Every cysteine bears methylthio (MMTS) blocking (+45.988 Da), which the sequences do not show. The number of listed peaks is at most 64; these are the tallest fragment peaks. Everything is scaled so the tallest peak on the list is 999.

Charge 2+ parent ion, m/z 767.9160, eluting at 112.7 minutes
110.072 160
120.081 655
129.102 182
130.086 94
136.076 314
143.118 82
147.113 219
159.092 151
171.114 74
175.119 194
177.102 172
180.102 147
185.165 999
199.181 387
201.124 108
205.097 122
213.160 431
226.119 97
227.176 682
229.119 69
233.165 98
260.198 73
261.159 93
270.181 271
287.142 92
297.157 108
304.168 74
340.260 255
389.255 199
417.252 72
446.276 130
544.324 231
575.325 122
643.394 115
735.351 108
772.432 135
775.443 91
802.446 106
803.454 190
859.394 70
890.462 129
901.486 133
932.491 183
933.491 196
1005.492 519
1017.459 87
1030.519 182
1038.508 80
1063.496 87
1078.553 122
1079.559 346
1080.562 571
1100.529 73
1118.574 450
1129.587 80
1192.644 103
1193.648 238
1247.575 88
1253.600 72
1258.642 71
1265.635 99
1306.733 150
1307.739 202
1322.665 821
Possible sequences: {"LVGFIDDTVEWIK": "99%"}
Chemical formula: C73H111N15O21; Calculated mass: 1533.8079 Da; Intensity explained: 49%; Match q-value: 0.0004; From protein: Apolipoprotein B-100 (Apob, Q7TMA5)
Ion assignments:
120.081	imm. F
129.102	y1-18
130.086	y1-17
147.113	y1
159.092	imm. W
177.102	internal-GF-28
185.165	a2
201.124	internal-TV
205.097	internal-GF
213.160	b2
229.119	internal-ID
233.165	internal-FI-28
260.198	y2
261.159	internal-FI
270.181	b3
304.168	internal-VGF
389.255	a4
417.252	b4
446.276	y3
575.325	y4
775.443	y6
890.462	y7
1005.492	y8
1118.574	y9
1265.635	y10
1322.665	y11

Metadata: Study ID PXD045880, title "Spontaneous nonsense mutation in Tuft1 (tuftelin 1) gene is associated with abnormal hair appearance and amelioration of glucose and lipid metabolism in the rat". The sample material stems from Rattus norvegicus. Conditions of this sample: strain: BXH6 recombinant inbred; material: liver; genotype: wild type. The protease used was trypsin. Fragmentation: HCD; instrument: Orbitrap Exploris 480.